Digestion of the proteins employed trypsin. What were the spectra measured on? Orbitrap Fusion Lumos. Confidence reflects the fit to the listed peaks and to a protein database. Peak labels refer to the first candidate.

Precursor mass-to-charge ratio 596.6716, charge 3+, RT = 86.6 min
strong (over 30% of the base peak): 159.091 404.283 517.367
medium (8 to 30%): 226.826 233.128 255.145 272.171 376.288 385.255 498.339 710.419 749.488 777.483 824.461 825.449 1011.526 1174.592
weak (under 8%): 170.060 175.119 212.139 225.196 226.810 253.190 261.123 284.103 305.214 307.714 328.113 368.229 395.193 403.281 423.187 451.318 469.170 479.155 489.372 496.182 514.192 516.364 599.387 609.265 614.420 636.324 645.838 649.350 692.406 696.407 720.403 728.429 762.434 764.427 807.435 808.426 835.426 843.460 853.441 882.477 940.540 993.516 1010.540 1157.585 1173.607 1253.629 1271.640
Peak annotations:
159.091 → imm W
175.119 → y1
233.128 → internal PY-CO
255.145 → y2-NH3
261.123 → internal PY
272.171 → y2
284.103 → internal WN[-17.0265]
305.214 → intact tag
328.113 → internal N[-17.0265]ET
368.229 → y3-NH3
376.288 → a1
385.255 → y3
404.283 → b1
489.372 → a2
498.339 → y4
514.192 → internal WN[-17.0265]ET
517.367 → b2
599.387 → y5
614.420 → b3
636.324 → y10++
710.419 → y6-H2O
728.429 → y6
749.488 → a4
777.483 → b4
807.435 → y7-H2O
808.426 → y7-NH3
825.449 → y7
993.516 → y8-H2O
1011.526 → y8
1174.592 → y9
1253.629 → y10-H2O
1271.640 → y10
Best match: [+304.2071]-VIPYWN[-17.0265]ETILPR
Confidence: medium, 75%
Measured neutral mass: 1786.993 Da